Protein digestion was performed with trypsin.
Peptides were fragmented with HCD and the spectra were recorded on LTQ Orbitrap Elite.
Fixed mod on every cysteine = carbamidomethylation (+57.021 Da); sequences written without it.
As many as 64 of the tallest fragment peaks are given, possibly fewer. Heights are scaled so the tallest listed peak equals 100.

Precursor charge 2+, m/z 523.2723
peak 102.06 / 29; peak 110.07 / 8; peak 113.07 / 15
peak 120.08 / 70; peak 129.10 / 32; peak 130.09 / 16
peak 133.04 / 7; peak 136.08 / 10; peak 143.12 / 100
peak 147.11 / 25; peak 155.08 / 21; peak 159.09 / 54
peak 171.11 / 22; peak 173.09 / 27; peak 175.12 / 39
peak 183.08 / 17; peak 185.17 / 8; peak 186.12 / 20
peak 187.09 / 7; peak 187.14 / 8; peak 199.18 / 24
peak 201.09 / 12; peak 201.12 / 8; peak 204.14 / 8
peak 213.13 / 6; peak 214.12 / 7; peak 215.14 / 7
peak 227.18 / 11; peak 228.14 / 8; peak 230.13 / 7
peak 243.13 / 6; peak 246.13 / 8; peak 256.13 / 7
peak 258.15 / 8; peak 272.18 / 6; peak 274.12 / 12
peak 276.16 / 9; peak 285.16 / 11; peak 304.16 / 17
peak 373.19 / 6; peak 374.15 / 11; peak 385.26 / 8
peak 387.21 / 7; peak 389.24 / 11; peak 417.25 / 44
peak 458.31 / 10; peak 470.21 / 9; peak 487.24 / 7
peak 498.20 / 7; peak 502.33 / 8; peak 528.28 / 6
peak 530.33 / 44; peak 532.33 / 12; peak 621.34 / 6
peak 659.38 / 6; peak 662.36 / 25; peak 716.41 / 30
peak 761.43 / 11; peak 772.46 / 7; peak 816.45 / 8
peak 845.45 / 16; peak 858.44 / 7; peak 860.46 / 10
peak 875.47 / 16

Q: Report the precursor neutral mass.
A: 1044.530 Da [(m/z − 1.00728) × 2].

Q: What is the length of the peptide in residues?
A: Peptide length = 8 residues.

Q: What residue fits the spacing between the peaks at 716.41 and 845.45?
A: The match is glutamate (E): gap 129.04, residue mass 129.04.

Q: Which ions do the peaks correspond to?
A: y1+ +R 175.12; y2+ +E 304.16; y3+ +L 417.25; y4+ +I 530.33; y5+ +W 716.41; y6+ +E 845.45; b2+ +EA 201.09; b2-H2O+ 183.08; b4-H2O+ 498.20; a1+ 102.06; a2+ 173.09; immonium W 159.09

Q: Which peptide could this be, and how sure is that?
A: EAEWILER (0.99)
Likely also present: GLNVCLLEK [z=2] - y1+ 147.11; b2+ 171.11; y2+ 276.16; b3+ 285.16; y3+ 389.24; y4+ 502.33; y5+ 662.36; y6+ 761.43; y7+ 875.47